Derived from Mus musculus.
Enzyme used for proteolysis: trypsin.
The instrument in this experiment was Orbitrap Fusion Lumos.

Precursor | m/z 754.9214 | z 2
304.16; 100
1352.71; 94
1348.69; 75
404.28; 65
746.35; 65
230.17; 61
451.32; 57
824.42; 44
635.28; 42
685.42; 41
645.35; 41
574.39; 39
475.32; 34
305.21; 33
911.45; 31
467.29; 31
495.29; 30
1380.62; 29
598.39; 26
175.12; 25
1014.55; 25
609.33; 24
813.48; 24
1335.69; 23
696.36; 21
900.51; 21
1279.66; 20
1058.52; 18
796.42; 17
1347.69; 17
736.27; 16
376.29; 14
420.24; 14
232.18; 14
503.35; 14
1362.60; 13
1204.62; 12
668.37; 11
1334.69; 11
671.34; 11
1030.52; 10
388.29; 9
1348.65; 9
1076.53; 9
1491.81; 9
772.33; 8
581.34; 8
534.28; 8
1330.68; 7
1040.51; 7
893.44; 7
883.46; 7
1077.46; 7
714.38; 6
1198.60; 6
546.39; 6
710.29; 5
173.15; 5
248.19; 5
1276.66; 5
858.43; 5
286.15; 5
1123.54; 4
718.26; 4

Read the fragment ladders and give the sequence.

For precursor m/z 754.9214 and charge 2+: neutral mass 1507.828 Da.

Start at 19.018 (water plus a proton) and follow the y series from the C-terminus:
y1 451.32: +432.30 = K(+304.21)
y2 598.39: +147.07 = F
y3 685.42: +87.03 = S
y 813.48: +128.06 = a gap consistent with Q, or A + G
y 900.51: +87.03 = S
y 1014.55: +114.04 = N
MH+ - last y ion: 494.29 = W(+3.99) with the terminal +304.21

Take a proton (1.007) as the start and read the b series from the N-terminus:
b1 495.29: +494.28 = W(+3.99) with the terminal +304.21
b2 609.33: +114.04 = N
b3 696.36: +87.03 = S
b 824.42: +128.06 = a gap consistent with Q, or A + G
b 911.45: +87.03 = S
b 1058.52: +147.07 = F
Interval from the last b ion to the full peptide (MH+ less H2O): 432.30 = K(+304.21)

These steps get as far as [TMTpro]-W[Trp->Kynurenin]NS(128.06 Da)SFK[TMTpro], leaving the gaps open.

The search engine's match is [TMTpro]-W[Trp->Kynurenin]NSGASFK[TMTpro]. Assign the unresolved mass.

128.06 Da is GA, whose residues add up to 128.059.
The whole peptide comes to 1507.828 Da, against 1507.828 measured.

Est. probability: 90%
Peak assignments: 451.32 -> y1; 598.39 -> y2; 685.42 -> y3; 813.48 -> y5; 900.51 -> y6; 1014.55 -> y7; 495.29 -> b1; 609.33 -> b2; 696.36 -> b3; 824.42 -> b5; 911.45 -> b6; 1058.52 -> b7; 893.44 -> b6-H2O; 1040.51 -> b7-H2O; 467.29 -> a1; 581.34 -> a2; 668.37 -> a3; 796.42 -> a5; 883.46 -> a6; 1030.52 -> a7; 305.21 -> cleaved tag